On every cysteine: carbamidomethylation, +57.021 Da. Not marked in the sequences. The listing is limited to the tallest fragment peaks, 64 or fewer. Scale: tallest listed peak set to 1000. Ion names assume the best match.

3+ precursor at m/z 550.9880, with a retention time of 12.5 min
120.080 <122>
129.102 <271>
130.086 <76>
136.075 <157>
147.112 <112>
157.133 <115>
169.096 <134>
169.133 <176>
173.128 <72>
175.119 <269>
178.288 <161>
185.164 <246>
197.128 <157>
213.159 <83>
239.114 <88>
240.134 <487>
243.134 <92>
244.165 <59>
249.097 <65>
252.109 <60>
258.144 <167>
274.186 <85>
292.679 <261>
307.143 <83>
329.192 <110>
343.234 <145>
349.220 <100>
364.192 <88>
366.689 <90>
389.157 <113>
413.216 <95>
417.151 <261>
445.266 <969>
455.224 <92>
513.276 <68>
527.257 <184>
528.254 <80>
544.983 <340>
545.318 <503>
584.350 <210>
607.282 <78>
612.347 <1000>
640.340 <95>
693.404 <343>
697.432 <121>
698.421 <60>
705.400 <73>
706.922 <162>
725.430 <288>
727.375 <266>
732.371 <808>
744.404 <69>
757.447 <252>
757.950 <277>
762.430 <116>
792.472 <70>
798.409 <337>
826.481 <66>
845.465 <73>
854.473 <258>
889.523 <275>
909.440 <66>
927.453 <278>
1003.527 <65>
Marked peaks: 175.119 y1 +R | 258.144 b2 +KE | 757.447 b6 | 240.134 b2-H2O | 528.254 b4-NH3 | 544.983 parent-H2O+++ | 545.318 parent-NH3+++
Top hit: KEMRVLHVLEQIR
Probability: 0.55
Close rivals: APPSVPRRPPPAVPGR (0.05)
Precursor neutral mass: 1649.942 Da
Likely co-fragmented peptide: AIRDGVIEASINHEK/3 at m/z 551.30, with 147.112 y1 | 413.216 y3 | 513.276 b5 | 527.257 y4 | 612.347 b6 | 640.340 y5 | 725.430 b7 | 727.375 y6 | 798.409 y7 | 854.473 b8 | 927.453 y8

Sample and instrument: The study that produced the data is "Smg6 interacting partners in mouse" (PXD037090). Species: Mus musculus. The sample: material: chromatoid body from testis; genotype: Smg6 germ-cell conditional knockout (Ngn3-Cre); extract: DDX4 immunoprecipitation (chromatoid body isolation). The digesting enzyme was trypsin. MS2 spectra: HCD, acquired on LTQ Orbitrap Elite.